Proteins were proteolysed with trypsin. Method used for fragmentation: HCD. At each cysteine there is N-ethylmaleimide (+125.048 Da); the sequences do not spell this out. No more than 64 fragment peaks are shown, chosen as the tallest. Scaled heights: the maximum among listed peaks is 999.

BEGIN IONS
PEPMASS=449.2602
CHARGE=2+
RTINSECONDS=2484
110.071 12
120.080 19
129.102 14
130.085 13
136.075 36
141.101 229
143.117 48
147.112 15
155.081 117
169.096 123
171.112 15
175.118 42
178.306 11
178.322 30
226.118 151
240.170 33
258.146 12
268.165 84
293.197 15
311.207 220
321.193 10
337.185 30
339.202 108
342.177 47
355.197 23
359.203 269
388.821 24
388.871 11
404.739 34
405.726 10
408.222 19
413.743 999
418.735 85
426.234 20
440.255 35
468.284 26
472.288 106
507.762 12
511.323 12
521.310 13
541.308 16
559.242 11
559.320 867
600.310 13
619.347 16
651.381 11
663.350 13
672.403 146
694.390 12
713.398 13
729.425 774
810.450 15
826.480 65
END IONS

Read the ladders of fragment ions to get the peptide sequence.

For the precursor at m/z 449.2602 in charge state 2+, the neutral mass is 896.506 Da.

Take water plus a proton (19.018) as the start and read the y series from the C-terminus:
y1 175.118: +156.100 = R
y3 359.203: +184.085 = a gap (could be P + S, in either order)
y4 472.288: +113.085 = L/I
y5 559.320: +87.032 = S
y6 672.403: +113.083 = L/I
y7 729.425: +57.022 = G
y8 826.480: +97.055 = P
The gap from the last y ion to the whole peptide (MH+) is 71.03, which corresponds to A

b ions, from the N-terminus, starting at a proton (1.007):
b2 169.096: +168.089 = a gap (could be A + P, in either order)
b3 226.118: +57.022 = G
b4 339.202: +113.084 = L/I
b5 426.234: +87.032 = S

Result: APGLSL(184.085 Da)R, incomplete where a mass is shown. I and L are not distinguished.

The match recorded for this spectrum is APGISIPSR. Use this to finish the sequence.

Gap 184.085 -> PS (184.085)
The whole peptide comes to 896.508 Da, against 896.506 measured.

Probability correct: 0.99
Ion assignments: 413.743 = y8++, 559.320 = y5, 729.425 = y7, 359.203 = y3, 141.101 = a2, 311.207 = a4, 226.118 = b3, 672.403 = y6, 169.096 = b2, 155.081 = internal PG, 339.202 = b4, 472.288 = y4, 268.165 = internal PGI, 826.480 = y8, 143.117 = internal GI-CO, 342.177 = y3-NH3, 175.118 = y1, 440.255 = prec-H2O++, 404.739 = y8-H2O++, 468.284 = internal PGISI, 355.197 = internal PGIS, 426.234 = b5, 408.222 = b5-H2O, 541.308 = y5-H2O, 171.112 = internal GI, 521.310 = b6-H2O, 258.146 = internal GIS, 321.193 = b4-H2O